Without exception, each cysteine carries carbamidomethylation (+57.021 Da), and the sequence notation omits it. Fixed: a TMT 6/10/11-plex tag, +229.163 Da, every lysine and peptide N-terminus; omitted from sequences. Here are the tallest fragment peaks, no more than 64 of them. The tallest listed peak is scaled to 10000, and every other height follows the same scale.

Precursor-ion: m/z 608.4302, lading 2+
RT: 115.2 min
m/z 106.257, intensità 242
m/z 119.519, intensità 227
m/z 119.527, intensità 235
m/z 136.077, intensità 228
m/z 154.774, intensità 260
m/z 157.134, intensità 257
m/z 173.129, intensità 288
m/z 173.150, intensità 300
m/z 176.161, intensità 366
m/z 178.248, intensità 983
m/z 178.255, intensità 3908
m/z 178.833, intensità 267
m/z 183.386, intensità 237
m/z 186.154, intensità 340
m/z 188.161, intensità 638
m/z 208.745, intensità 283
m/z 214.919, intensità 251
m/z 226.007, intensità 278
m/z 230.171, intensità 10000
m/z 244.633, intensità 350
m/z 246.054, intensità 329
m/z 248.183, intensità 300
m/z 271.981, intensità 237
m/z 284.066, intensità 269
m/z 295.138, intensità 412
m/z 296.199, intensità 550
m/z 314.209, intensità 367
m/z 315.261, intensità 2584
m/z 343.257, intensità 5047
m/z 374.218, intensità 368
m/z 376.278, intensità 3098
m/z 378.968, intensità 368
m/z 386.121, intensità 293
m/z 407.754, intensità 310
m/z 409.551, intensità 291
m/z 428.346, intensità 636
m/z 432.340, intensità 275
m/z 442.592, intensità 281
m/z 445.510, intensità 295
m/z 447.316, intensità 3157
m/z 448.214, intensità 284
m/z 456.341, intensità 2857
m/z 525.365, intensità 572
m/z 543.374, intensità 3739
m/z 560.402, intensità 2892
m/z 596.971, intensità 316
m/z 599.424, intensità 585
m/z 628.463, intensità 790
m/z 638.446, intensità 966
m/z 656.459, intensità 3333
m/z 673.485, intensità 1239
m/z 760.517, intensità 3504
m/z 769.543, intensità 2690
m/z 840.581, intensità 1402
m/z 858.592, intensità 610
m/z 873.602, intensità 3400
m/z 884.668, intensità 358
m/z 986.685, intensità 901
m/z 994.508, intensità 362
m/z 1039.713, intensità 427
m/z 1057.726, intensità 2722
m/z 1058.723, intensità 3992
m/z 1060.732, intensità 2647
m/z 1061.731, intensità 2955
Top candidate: ILSIIAK - leaning; LLSLLAK - doubtful
Annotation for the first candidate: 230.17 -> tag ion, 296.20 -> int. LSI-H2O, 314.21 -> int. LSI, 315.26 -> a1, 343.26 -> b1, 376.28 -> y1, 428.35 -> a2, 447.32 -> y2, 456.34 -> b2, 525.37 -> b3-H2O, 543.37 -> b3, 560.40 -> y3, 599.42 -> p-H2O^2, 628.46 -> a4, 638.45 -> b4-H2O, 656.46 -> b4, 673.49 -> y4, 760.52 -> y5, 769.54 -> b5, 840.58 -> b6, 873.60 -> y6

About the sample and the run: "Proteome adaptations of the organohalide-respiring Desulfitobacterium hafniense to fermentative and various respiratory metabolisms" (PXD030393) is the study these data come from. Sample species: Desulfitobacterium hafniense DCB-2. Sample details: strain: DCB-2; material: cells; extract: OFF-Gel peptide fraction; fraction: 12. Enzymatic digestion was performed using trypsin. The measurements used Orbitrap Fusion Lumos as the mass spectrometer and HCD for fragmentation.